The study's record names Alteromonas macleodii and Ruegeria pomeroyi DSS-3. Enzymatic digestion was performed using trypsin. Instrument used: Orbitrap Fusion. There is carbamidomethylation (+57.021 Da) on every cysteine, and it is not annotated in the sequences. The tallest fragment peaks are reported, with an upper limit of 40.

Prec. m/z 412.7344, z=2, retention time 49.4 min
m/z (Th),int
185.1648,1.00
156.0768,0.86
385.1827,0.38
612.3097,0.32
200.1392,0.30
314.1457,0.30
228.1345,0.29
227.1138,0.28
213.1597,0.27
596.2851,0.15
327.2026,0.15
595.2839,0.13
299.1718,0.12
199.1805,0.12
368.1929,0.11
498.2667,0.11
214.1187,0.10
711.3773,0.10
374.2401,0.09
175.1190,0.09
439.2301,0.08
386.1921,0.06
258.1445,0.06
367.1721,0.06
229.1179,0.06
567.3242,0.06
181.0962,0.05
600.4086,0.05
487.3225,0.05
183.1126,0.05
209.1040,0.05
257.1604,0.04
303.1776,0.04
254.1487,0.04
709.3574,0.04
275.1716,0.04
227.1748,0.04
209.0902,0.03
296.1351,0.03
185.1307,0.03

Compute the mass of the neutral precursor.
823.454 Da, calculated as (m/z − 1.00728) × 2.

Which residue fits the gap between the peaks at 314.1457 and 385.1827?
The spacing of 71.0370 matches alanine (A), whose residue mass is 71.0371.

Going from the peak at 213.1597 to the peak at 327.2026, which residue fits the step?
Gap of 114.0429 observed, consistent with residue mass 114.0429 for asparagine (N).

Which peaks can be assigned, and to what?
156.0768: y1 +H | 227.1138: y2 +A | 314.1457: y3 +S | 385.1827: y4 +A | 498.2667: y5 +I | 612.3097: y6 +N | 711.3773: y7 +V | 213.1597: b2 +IV | 327.2026: b3 +N | 209.1040: y2-H2O | 296.1351: y3-H2O | 367.1721: y4-H2O | 595.2839: y6-NH3 | 185.1648: a2 | 200.1392: internal NI-CO | 214.1187: internal VN | 228.1345: internal NI | 299.1718: internal NIA

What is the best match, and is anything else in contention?
IVNIASAH, 0.99